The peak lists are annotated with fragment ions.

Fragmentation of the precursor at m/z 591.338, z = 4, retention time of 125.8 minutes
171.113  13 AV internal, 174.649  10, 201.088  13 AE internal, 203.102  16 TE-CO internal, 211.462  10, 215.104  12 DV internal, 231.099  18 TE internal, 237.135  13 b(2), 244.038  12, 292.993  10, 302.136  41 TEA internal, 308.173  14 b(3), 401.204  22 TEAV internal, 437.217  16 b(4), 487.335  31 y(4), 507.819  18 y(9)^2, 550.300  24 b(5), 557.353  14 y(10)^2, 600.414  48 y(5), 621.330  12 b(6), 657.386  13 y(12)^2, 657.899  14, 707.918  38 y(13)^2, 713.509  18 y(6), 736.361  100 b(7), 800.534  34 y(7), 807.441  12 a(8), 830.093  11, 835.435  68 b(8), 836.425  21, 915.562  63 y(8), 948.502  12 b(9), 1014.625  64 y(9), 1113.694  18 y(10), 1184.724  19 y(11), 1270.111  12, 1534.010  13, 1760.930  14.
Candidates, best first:
1. VHAELADVLTEAVVDSILAIRK (99%)
Molecular formula: C105H180N28O33
Bonds covered: 17 of 21
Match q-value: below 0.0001
Protein: T-complex protein 1 subunit zeta (Cct6a, P80317)
Position in protein: 160-181
Protein's organism: Mus musculus
Order not fixed by the main ion series: V1-H2, A19-K22

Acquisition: The sample was taken from Mus musculus. The digesting enzyme was trypsin. Fragment spectra were generated by HCD and measured on Orbitrap Exploris 480.